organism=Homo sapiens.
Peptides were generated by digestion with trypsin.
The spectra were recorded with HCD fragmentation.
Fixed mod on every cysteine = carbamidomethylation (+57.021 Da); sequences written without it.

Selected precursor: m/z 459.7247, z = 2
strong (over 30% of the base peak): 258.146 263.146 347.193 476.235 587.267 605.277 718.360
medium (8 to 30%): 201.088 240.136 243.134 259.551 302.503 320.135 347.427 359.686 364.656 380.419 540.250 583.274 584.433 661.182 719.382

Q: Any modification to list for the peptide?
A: No modifications to list.

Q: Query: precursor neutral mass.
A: Multiplying (m/z − 1.00728) by 2 gives a neutral mass of 917.435 Da.

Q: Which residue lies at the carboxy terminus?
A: K, that is, lysine.

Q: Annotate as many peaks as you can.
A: 605.277 y5, 718.360 y6, 476.235 y4, 587.267 y5-H2O, 347.193 y3, 258.146 y2-H2O, 201.088 b2, 243.134 int. LE, 359.686 y6^2

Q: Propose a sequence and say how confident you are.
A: EALEEAEK, 99%

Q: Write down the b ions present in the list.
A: b2.

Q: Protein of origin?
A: Laminin subunit beta-1 (LAMB1, P07942), residues 1597 to 1604.